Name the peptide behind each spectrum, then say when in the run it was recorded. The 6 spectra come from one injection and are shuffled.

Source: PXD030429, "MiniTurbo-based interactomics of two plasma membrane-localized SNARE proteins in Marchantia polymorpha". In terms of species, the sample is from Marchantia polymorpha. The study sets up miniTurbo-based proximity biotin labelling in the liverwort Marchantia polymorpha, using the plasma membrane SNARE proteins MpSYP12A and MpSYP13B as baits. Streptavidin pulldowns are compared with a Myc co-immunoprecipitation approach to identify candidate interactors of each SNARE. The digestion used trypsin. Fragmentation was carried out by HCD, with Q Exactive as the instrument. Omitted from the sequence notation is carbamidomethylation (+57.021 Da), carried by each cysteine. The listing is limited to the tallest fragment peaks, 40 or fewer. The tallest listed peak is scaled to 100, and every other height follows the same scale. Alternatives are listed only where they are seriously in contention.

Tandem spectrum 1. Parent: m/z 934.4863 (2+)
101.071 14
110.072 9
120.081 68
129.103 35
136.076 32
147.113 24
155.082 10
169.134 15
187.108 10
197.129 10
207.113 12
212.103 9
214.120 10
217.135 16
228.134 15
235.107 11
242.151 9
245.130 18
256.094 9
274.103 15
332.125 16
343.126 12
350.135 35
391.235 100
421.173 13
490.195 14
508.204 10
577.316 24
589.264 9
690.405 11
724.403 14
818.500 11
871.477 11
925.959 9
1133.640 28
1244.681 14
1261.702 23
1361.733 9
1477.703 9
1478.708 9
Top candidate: FSDASVQSDIKLWPFK (99%)
Annotation:
101.071,immonium Q
120.081,immonium F
129.103,y(1)-H2O
147.113,y(1)
187.108,int. SV
207.113,a(2)
217.135,int. PF-CO
228.134,int. VQ
235.107,b(2)
245.130,int. PF
256.094,int. SDA-H2O
274.103,int. SDA
332.125,b(3)-H2O
350.135,b(3)
391.235,y(3)
421.173,b(4)
490.195,b(5)-H2O
508.204,b(5)
577.316,y(4)
589.264,b(6)-H2O
690.405,y(5)
724.403,y(12) 2+
818.500,y(6)
1133.640,y(9)
1244.681,y(10)-NH3
1261.702,y(10)
RT: 100.9 min

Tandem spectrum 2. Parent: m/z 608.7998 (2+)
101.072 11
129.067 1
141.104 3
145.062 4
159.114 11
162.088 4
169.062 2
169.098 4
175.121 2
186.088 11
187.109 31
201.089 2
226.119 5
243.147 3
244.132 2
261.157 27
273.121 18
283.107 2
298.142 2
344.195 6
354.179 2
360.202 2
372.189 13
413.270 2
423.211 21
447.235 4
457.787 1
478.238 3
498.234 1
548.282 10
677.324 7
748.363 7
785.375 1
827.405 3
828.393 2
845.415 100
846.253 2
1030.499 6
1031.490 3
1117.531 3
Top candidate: VSGQPAETSGQR (99%)
Annotation:
101.072,immonium Q
145.062,int. SG
159.114,a(2)
169.098,b(2)-H2O
175.121,y(1)
186.088,int. GQ
187.109,b(2)
201.089,int. AE
226.119,b(3)-H2O
244.132,b(3)
273.121,int. SGQ
298.142,int. PAE
344.195,a(4)
354.179,b(4)-H2O
360.202,y(3)
372.189,b(4)
423.211,y(8) 2+
447.235,y(4)
478.238,y(9)-H2O 2+
548.282,y(5)
677.324,y(6)
748.363,y(7)
827.405,y(8)-H2O
828.393,y(8)-NH3
845.415,y(8)
1030.499,y(10)
1117.531,y(11)
RT: 10.9 min

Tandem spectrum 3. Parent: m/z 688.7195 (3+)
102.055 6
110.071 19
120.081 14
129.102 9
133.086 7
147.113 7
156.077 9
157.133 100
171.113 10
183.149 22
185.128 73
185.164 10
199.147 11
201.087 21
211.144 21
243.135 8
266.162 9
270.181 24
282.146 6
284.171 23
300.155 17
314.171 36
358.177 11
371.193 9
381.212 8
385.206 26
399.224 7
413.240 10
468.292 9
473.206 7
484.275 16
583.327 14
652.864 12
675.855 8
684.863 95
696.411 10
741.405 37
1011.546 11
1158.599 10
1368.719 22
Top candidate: ALEAVVLPLM[Oxidation]DSLIDAIHK (99%)
Annotation:
102.055,immonium E
110.071,immonium H
129.102,y(1)-H2O
147.113,y(1)
157.133,a(2)
171.113,int. AV
183.149,int. LP-CO
185.128,b(2)
201.087,int. EA
211.144,int. LP
243.135,int. LE
266.162,y(2)-H2O
270.181,int. AVV
282.146,int. EAV-H2O
284.171,y(2)
300.155,int. EAV
314.171,b(3)
358.177,int. PLM[Oxidation]
385.206,b(4)
399.224,int. EAVV
413.240,int. LEAV
468.292,y(4)
473.206,int. PLM[Oxidation]D
484.275,b(5)
652.864,y(12)-CH4SO 2+
675.855,y(12)-H2O 2+
684.863,y(12) 2+
696.411,y(6)
741.405,y(13) 2+
1011.546,y(9)
RT: 102.2 min

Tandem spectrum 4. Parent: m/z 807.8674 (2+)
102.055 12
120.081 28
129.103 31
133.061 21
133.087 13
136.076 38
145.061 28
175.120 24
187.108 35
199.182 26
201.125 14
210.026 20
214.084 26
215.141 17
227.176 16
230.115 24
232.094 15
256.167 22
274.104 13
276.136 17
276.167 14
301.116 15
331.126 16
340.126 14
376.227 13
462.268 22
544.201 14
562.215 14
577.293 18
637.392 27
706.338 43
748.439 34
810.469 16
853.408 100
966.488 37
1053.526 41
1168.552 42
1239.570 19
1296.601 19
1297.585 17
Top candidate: SGSSGADSLFEDSVTR (99%)
Annotation:
102.055,immonium E
120.081,immonium F
145.061,b(2)
175.120,y(1)
187.108,int. SV
201.125,int. SL
214.084,b(3)-H2O
232.094,b(3)
274.104,int. ADS
276.167,y(2)
301.116,b(4)-H2O
331.126,int. SGAD
462.268,y(4)
544.201,b(7)-H2O
562.215,b(7)
577.293,y(5)
706.338,y(6)
853.408,y(7)
966.488,y(8)
1053.526,y(9)
1168.552,y(10)
1296.601,y(12)
RT: 91.2 min

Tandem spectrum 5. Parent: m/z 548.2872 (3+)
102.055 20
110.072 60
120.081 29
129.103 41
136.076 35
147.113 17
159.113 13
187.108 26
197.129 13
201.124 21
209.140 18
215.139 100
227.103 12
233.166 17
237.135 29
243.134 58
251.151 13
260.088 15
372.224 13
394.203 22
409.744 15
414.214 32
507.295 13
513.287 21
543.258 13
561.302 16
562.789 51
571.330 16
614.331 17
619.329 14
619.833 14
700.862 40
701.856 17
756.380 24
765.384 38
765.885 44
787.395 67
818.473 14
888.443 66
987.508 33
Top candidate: IEYLHVTPEEREK (99%)
Annotation:
102.055,immonium E
110.072,immonium H
129.103,y(1)-H2O
136.076,immonium Y
147.113,y(1)
201.124,int. VT
209.140,int. HV-CO
215.139,a(2)
227.103,int. PE
237.135,int. HV
243.134,b(2)
251.151,int. LH
394.203,y(6) 2+
414.214,int. YLH
543.258,int. EYLH
561.302,y(4)
562.789,y(9) 2+
619.329,y(10) 2+
619.833,y(10) 2+ 13C
700.862,y(11) 2+
756.380,y(12)-H2O 2+
765.384,y(12) 2+
765.885,y(12) 2+ 13C
787.395,y(6)
888.443,y(7)
987.508,y(8)
RT: 99.2 min

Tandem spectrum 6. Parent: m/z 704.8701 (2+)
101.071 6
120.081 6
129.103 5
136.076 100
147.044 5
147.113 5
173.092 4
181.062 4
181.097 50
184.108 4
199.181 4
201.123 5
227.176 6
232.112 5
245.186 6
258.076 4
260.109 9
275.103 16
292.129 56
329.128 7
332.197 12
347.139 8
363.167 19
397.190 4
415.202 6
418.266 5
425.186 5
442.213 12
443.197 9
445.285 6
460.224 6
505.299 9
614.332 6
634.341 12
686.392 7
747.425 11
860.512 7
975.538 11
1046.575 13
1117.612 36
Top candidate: YQAADLIESSALK (99%)
Annotation:
101.071,immonium Q
129.103,y(1)-H2O
136.076,immonium Y
147.113,y(1)
199.181,int. LI-CO
227.176,int. LI
275.103,b(2)-NH3
292.129,b(2)
363.167,b(3)
418.266,y(4)
505.299,y(5)
614.332,y(12)-H2O 2+
634.341,y(6)
747.425,y(7)
860.512,y(8)
975.538,y(9)
1046.575,y(10)
1117.612,y(11)
RT: 94.3 min